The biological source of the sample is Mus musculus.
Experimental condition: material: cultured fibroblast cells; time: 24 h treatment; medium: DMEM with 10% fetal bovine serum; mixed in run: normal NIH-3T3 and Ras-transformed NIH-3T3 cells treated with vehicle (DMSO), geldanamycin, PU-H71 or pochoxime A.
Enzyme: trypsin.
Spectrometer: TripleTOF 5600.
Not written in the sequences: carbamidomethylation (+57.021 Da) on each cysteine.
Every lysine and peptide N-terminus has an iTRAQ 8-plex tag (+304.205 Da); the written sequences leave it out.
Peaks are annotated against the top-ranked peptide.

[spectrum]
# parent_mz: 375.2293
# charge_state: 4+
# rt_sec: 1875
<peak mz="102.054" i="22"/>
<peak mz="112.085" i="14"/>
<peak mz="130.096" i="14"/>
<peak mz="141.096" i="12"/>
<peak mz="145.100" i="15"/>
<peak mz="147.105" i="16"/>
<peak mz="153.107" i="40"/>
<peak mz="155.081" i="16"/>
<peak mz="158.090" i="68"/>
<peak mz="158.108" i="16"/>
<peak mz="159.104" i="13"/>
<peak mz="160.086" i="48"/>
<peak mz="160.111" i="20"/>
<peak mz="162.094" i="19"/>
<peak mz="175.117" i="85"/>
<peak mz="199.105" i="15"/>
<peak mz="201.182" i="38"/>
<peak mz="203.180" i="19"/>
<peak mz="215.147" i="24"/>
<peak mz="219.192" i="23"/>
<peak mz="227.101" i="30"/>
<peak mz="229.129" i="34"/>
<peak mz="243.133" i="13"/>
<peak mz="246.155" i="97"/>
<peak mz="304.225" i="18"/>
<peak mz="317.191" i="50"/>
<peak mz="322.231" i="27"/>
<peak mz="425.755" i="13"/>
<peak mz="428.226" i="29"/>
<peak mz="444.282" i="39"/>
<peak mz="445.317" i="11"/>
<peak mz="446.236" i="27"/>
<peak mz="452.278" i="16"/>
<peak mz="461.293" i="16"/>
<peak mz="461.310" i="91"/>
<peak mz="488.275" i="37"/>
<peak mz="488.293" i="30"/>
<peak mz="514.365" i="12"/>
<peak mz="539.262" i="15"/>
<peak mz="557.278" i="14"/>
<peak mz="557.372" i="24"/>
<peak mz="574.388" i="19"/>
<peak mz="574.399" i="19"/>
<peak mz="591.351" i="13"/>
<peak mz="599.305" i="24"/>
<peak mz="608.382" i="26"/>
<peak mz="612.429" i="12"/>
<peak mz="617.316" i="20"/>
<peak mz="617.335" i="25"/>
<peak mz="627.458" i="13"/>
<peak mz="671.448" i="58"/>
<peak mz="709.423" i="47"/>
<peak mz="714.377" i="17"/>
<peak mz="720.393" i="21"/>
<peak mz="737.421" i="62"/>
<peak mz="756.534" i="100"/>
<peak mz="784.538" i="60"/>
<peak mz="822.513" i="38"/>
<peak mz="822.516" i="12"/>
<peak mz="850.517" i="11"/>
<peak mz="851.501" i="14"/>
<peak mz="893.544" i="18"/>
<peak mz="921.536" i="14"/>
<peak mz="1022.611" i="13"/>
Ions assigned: 102.054: immonium E | 112.085: immonium R-NH3 | 158.090: y1-NH3 | 175.117: y1 | 229.129: y2-NH3 | 246.155: y2 | 461.310: b1 | 488.275: y4 | 557.372: b2-NH3 | 574.399: b2 | 599.305: y5-H2O | 617.316: y5 | 671.448: b3 | 714.377: y6 | 756.534: a4 | 784.538: b4
Top candidate: RIPIPELEAR (confidence 99%)
Elemental formula: C60[13C]7H116N19[15N]O18; Calculated monoisotopic mass: 1496.8982 Da; Error: -6.7 ppm; Intensity explained: 42%; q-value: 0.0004; From protein: Mitochondrial-processing peptidase subunit beta (Pmpcb, Q9CXT8); Observed mass: 1496.888 Da